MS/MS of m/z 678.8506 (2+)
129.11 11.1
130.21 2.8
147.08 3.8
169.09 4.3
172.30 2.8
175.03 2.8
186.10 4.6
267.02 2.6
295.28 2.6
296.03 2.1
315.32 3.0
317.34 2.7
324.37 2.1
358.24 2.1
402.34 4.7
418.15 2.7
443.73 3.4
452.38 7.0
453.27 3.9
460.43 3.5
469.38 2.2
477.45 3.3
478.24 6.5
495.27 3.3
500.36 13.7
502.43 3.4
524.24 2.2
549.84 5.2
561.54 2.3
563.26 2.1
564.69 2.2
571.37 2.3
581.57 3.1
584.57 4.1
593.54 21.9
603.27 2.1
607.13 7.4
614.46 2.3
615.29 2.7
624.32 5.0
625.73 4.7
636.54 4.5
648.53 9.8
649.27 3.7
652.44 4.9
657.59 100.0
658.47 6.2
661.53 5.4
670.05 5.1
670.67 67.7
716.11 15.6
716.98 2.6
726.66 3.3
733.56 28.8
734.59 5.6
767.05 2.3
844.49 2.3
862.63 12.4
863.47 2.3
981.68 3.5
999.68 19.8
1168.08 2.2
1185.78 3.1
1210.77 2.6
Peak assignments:
ion	m/z
y1-H2O	129.11
b1	172.30
y3	317.34
b4-H2O	477.45
y9^2+	500.36
y11^2+	593.54
y6	636.54
parent-H2O^2+	670.05
y7	733.56
y7 M+1	734.59
y8-H2O	844.49
y8	862.63
y8 M+1	863.47
y9-H2O	981.68
y9	999.68
y11	1185.78
b11	1210.77
First choice: (carb)-KSVHEPMSTGLK, 85%
Elemental formula: C57H97N17O19S; Precursor mass error: -0.1 ppm; Share of listed intensity explained: 30%; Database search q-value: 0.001; Measured neutral mass: 1355.687 Da; Order taken from the database: S2-V3, M7-T9, G10-L11

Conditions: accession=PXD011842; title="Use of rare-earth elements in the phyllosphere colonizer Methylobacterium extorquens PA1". Derived from Methylorubrum extorquens PA1. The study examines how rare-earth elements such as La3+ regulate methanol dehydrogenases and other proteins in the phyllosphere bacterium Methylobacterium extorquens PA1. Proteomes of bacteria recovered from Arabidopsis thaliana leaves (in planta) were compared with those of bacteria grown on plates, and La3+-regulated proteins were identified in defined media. Experimental condition: strain: PA1; material: bacterial cells. Digest: trypsin. Note that the data were acquired on Orbitrap Fusion with HCD fragmentation. Fragment masses are of low resolution, good to about 0.5 m/z.